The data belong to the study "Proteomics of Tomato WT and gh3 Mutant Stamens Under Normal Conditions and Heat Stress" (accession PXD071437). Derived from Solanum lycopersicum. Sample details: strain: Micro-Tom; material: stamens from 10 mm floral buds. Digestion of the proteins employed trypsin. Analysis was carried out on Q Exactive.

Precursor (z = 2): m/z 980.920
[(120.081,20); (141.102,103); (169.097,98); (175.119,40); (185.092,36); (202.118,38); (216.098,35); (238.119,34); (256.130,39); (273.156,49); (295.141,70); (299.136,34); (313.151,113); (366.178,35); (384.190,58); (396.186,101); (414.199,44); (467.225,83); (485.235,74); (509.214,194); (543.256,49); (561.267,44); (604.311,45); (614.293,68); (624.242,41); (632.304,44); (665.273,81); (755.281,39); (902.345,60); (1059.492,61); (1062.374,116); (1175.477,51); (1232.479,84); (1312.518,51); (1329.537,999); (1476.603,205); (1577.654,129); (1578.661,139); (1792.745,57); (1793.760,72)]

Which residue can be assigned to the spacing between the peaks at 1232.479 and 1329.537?
With a residue mass of 97.053, proline (P) matches the gap of 97.058.

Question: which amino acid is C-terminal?
Arginine [R].

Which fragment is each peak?
ion	m/z
y1 +R	175.12
y4 +SSC[+57.0215]	509.21
y5 +D	624.24
y6 +M	755.28
y7 +F	902.35
y8 +C[+57.0215]	1062.37
y10 +GL	1232.48
y11 +P	1329.54
y11^2+	665.27
y12 +F	1476.60
y13 +T	1577.65
y15 +SQ	1792.75
b2 +AP	169.10
b3 +S	256.13
b4 +Q	384.19
b5 +T	485.24
b6 +F	632.30
b10	1059.49
y11-NH3	1312.52
b3-H2O	238.12
b4-H2O	366.18
b5-H2O	467.23
b6-H2O	614.29
a2	141.10
a6	604.31
int(PS)	185.09
int(SQ)	216.10
int(PSQ-H2O)	295.14
int(PSQ)	313.15
int(PSQT)	414.20
int(PSQTF)	561.27
imm(F)	120.08
y13 isotope	1578.66
y15 isotope	1793.76

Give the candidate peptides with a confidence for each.
APSQTFPGLC[+57.0215]FMDSSC[+57.0215]R (99%)

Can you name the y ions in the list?
y1, y4, y5, y6, y7, y8, y10, y11, y12, y13 and y15.